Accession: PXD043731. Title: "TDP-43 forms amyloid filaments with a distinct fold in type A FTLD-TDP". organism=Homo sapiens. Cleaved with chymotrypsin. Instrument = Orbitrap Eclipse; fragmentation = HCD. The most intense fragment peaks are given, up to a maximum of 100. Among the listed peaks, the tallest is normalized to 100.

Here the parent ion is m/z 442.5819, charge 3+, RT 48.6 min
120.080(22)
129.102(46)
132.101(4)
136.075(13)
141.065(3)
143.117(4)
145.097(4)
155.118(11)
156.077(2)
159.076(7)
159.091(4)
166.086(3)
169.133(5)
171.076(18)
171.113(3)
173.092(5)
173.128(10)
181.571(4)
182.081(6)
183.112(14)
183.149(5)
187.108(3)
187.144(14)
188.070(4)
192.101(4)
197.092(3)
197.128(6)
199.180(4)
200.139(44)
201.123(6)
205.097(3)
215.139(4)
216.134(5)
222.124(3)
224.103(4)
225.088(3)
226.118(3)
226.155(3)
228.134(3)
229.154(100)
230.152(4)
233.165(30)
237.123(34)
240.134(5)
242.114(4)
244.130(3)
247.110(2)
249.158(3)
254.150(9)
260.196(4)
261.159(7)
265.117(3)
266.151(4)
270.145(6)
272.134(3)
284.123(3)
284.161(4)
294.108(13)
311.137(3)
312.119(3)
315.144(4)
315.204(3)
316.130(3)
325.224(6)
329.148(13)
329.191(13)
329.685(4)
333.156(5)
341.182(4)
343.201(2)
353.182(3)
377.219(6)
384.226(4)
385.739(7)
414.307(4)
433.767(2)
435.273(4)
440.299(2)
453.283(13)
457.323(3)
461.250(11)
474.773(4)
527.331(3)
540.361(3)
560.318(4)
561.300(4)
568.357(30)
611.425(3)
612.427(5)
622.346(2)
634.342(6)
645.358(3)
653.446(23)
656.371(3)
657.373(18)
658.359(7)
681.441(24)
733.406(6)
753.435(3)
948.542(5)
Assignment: TYISKVSDATKL
Certainty: probable
Alternative assignments: -
Modifications: none
Elemental formula: C59H100N14O20
Mass error: +0.0 ppm
Share of listed intensity explained: 10%
Cleavages seen: 6 of 11
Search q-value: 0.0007
From protein: Pleckstrin homology domain-containing family A member 1 (PLEKHA1, Q9HB21)
Position in protein: 62-73
Residues whose order the peaks leave open: T1-Y2, S4-K5, S7-T10
Fragment annotation: 132.10 -> y1; 136.08 -> imm Y; 237.12 -> a2; 247.11 -> b2-18; 260.20 -> y2; 265.12 -> b2; 474.77 -> y9^2; 634.34 -> y6; 733.41 -> y7; 948.54 -> y9